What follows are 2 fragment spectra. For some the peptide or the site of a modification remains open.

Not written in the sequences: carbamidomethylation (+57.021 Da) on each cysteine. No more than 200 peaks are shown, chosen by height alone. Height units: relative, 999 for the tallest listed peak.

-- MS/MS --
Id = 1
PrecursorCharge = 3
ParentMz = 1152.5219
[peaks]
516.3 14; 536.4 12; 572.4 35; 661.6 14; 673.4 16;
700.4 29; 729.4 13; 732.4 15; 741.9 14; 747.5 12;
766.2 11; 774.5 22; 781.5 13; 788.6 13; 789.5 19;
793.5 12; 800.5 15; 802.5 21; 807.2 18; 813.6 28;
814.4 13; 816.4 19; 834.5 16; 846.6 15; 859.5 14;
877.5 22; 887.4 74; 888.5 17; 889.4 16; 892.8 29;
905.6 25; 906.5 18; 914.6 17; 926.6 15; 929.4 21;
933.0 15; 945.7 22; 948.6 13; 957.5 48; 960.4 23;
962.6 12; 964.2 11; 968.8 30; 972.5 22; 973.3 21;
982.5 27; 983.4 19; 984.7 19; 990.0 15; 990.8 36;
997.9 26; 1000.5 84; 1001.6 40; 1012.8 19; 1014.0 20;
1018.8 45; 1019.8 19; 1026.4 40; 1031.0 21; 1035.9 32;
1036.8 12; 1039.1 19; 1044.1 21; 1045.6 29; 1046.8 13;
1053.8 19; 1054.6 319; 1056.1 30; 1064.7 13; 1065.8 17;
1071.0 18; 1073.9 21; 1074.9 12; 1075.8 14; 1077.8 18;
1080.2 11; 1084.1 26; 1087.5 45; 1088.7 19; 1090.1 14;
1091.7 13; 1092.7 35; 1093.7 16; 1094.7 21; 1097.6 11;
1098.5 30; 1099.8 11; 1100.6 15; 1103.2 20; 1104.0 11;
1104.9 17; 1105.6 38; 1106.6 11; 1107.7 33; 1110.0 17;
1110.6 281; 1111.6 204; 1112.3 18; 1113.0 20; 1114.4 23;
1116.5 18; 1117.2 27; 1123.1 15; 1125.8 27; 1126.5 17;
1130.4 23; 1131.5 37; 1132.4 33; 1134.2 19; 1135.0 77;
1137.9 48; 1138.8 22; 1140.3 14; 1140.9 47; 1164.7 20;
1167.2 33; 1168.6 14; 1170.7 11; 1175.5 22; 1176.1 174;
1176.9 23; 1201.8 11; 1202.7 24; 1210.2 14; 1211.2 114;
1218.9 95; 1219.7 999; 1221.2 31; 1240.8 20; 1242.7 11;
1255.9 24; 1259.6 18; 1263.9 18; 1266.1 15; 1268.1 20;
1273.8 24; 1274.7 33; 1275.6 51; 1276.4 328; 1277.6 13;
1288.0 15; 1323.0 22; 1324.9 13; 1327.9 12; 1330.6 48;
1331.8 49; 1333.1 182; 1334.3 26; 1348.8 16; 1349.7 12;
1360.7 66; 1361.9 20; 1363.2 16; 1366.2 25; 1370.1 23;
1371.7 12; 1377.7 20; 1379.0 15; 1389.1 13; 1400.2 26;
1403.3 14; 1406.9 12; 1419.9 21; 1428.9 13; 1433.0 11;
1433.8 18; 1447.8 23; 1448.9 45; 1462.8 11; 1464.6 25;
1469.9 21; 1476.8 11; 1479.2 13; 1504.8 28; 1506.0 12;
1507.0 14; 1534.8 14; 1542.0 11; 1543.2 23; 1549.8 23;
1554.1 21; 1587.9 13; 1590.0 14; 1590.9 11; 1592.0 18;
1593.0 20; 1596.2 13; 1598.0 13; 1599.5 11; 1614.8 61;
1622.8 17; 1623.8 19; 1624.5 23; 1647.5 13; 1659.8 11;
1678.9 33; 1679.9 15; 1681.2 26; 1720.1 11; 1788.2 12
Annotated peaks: 960.4 -> b9, 1054.6 -> b20(2+) or y20-H2O(2+), 1276.4 -> b24(2+) or y12
Likeliest peptide: VEAQAEGQM[Oxidation]ELAGSSLESQFAELEASSAQLEAE (low)

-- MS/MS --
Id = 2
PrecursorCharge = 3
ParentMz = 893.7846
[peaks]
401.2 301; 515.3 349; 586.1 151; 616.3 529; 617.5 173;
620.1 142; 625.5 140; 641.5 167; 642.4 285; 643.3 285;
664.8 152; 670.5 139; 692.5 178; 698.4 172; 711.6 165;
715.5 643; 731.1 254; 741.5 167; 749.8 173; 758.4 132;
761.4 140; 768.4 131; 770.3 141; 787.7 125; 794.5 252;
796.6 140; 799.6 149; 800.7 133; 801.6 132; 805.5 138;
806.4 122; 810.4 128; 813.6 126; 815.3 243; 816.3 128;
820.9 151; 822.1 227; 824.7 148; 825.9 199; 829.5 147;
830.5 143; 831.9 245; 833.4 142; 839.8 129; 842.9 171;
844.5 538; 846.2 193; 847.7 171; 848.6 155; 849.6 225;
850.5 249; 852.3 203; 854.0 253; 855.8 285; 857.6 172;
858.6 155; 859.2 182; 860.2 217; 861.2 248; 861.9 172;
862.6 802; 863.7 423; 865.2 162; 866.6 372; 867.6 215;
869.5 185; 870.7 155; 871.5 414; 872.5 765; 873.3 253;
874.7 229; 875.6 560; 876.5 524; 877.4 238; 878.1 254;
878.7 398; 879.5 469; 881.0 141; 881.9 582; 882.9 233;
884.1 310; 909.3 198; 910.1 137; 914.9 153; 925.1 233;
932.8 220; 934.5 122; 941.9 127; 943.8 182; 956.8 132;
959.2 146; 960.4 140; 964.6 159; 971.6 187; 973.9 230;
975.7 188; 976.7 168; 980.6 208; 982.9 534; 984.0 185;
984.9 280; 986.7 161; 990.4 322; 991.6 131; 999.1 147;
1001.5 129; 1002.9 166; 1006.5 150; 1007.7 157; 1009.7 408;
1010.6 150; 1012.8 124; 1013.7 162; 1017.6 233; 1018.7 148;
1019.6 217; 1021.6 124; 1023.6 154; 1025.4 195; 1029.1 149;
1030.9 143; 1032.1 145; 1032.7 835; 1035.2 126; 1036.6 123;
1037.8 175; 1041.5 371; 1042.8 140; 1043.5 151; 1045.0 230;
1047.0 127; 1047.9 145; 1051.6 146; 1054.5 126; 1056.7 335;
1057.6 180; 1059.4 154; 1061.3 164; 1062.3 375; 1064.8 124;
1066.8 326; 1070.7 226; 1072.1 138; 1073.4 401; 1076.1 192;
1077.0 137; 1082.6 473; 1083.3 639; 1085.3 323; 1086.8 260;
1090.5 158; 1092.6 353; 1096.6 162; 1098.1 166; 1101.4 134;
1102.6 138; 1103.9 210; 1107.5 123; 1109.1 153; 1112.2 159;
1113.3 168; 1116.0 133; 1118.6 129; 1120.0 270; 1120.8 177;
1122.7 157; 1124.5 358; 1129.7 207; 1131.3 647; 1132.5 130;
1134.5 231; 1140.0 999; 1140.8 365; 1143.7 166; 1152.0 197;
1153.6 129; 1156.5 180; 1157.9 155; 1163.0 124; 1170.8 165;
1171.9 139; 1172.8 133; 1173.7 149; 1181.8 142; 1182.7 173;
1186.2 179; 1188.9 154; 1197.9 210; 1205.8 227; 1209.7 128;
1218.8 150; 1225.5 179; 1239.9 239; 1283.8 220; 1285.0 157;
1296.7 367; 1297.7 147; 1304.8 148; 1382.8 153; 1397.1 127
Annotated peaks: 515.3 -> y4, 616.3 -> y5, 715.5 -> y6, 862.6 -> y7, 1009.7 -> y8, 1124.5 -> y9, 1296.7 -> y11, 1041.5 -> b10, 1170.8 -> b11, 1283.8 -> b12, 1382.8 -> b13, 909.3 -> b17(2+), 982.9 -> b18(2+), 1082.6 -> b20(2+), 401.2 -> y3 or b4, 1140.0 -> y20(2+) or b21(2+), 617.5 -> y5 iso1, 863.7 -> y7 iso1, 1010.6 -> y8 iso1, 1171.9 -> b11 iso1, 1285.0 -> b12 iso1, 1297.7 -> y11 iso1
Likeliest peptide: ALTDKIGDKVQ[Deamidated]LVGDDFFVTNPER as its M+1 isotope (high)

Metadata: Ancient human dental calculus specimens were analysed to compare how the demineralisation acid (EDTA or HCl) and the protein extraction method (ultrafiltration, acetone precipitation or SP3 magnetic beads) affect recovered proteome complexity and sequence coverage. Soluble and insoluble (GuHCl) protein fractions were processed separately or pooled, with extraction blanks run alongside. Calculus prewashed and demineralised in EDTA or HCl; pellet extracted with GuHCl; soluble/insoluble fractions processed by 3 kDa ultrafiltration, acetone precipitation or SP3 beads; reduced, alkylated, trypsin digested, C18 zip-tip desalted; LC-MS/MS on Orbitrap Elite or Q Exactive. The sample: organism: Homo sapiens; material: ancient dental calculus. Cleavage enzyme: trypsin. The fragment scans are low resolution (about ±0.5 m/z).